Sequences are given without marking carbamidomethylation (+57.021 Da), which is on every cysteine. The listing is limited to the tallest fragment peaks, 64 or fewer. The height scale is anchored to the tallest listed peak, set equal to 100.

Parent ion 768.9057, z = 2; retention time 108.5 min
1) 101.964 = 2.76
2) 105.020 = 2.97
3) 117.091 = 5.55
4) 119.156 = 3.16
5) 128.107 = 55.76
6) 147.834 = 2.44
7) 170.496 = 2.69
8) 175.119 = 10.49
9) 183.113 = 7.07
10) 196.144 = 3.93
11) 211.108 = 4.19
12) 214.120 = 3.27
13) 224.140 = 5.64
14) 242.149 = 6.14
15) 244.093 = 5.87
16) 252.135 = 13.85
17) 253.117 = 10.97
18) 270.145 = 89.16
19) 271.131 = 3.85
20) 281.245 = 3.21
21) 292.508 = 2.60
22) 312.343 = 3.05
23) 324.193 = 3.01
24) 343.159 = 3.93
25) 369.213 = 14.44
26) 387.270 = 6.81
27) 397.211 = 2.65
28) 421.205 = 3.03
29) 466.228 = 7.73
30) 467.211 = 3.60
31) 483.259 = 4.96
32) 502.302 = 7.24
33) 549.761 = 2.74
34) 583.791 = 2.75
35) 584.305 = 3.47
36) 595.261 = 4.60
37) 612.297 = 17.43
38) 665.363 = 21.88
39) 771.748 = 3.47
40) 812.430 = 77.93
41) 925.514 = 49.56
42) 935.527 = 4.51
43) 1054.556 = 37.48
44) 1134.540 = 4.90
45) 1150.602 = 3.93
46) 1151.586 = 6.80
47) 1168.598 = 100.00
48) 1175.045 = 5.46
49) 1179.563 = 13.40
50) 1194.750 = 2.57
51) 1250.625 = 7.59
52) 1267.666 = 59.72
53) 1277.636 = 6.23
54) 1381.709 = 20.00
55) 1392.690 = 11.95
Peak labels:
a1: 128.11
y1: 175.12
internal NV: 214.12
a2: 242.15
internal NE: 244.09
b2-H2O: 252.14
b2-NH3: 253.12
b2: 270.15
internal VNE: 343.16
b3: 369.21
y3: 387.27
b4-NH3: 466.23
b4: 483.26
y4: 502.30
a5: 584.31
b5: 612.30
y5: 665.36
y6: 812.43
y7: 925.51
y8: 1054.56
y9: 1168.60
y10: 1267.67
y11: 1381.71
Top candidate: (ac)-INVNEIFYDLVR 0.99
Modifications: acetylation on the N-terminus; Formula: C71H109N17O21; Calculated mass: 1535.7984 Da; Mass error: -1.0 ppm; Matched intensity: 81%; Bonds covered: 10 of 11; Order not shown by the fragments: L10-V11

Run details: Biological source: Homo sapiens. Digestion of the proteins employed trypsin. The data were collected using HCD fragmentation.